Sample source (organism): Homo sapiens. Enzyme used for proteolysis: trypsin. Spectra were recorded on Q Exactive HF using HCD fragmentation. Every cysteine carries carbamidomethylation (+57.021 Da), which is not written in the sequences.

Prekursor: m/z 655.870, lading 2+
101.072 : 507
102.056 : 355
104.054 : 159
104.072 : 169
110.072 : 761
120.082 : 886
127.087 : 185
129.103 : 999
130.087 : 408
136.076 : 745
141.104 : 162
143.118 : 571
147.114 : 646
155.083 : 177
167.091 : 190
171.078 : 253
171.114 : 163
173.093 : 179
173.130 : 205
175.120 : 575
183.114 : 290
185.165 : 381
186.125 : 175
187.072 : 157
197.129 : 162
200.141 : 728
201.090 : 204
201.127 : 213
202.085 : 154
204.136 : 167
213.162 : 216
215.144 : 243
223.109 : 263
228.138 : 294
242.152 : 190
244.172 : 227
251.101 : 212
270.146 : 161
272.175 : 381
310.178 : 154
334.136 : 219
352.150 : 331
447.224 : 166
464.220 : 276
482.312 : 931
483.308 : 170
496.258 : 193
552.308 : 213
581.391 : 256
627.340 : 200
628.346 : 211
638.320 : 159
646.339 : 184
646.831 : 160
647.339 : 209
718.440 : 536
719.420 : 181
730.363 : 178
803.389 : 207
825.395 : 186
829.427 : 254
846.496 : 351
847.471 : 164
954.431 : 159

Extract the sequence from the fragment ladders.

Precursor neutral mass is 1309.725 Da (m/z 655.870, charge state 2+).

y ions in order from the C-terminus, measured from water plus a proton (19.018):
y1 175.120: +156.102 = R
y2 272.175: +97.055 = P
y4 482.312: +210.137 = a mass that would fit L/I + P
y5 581.391: +99.079 = V
y6 718.440: +137.049 = H
y7 846.496: +128.056 = Q
Last y -> MH+ (whole peptide): 464.24 = an unread stretch

b fragments, read from the N-terminus, starting with one proton (1.007):
b2 251.101: +250.094 = a mass that would fit S + Y
b3 352.150: +101.049 = T
b? 730.363: +378.213 = an unread stretch
b? 829.427: +99.064 = V

Joining the ladders at b 352.150 and y 846.496: 113.09 = L/I

That gives <250.094>TLQHV<210.137>PR; these steps do not settle the rest. L is written for L/I.

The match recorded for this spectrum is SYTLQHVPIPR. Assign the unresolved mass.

250.094 = SY (calculated 250.095)
210.137 = PI (calculated 210.137)
Peptide mass: 1309.714 Da (calculated).

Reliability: 0.99
Assigned peaks:
imm(Q) 101.07
imm(H) 110.07
imm(Y) 136.08
y1 175.12
a2 223.11
b2 251.10
y2 272.18
b3-18 334.14
b3 352.15
b4-18 447.22
y4 482.31
y5 581.39
y6 718.44
b6 730.36
b7 829.43
y7 846.50